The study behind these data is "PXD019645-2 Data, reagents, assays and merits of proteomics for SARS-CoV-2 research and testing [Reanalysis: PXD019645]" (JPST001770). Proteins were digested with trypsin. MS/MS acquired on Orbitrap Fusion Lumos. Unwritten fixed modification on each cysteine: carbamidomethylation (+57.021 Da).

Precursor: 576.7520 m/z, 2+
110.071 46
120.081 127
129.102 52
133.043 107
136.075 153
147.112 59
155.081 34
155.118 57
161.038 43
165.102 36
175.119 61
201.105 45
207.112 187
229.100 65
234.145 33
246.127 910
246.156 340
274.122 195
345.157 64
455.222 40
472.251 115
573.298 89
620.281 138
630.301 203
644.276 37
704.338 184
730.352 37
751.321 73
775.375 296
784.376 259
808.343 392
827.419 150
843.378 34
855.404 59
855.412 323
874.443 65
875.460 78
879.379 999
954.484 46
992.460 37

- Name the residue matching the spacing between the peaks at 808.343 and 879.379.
  Spacing 71.036 -> alanine (A), residue mass 71.037.

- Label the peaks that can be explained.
  133.043 = a1, 175.119 = y1, 246.127 = a2, 246.156 = y2, 274.122 = b2, 345.157 = b3, 620.281 = y5, 751.321 = y6, 808.343 = y7, 879.379 = y8, 992.460 = y9

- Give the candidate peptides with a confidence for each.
  1. CIAGMCVDAR, probability 99%

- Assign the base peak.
  Peak at m/z 879.379, assigned y8: the last 8 residues (AGMCVDAR), charge 1+.

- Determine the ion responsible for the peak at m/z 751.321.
  That's y6 at m/z 751.321, in other words the last 6 residues (MCVDAR), charge 1+.

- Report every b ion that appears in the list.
  b2 and b3.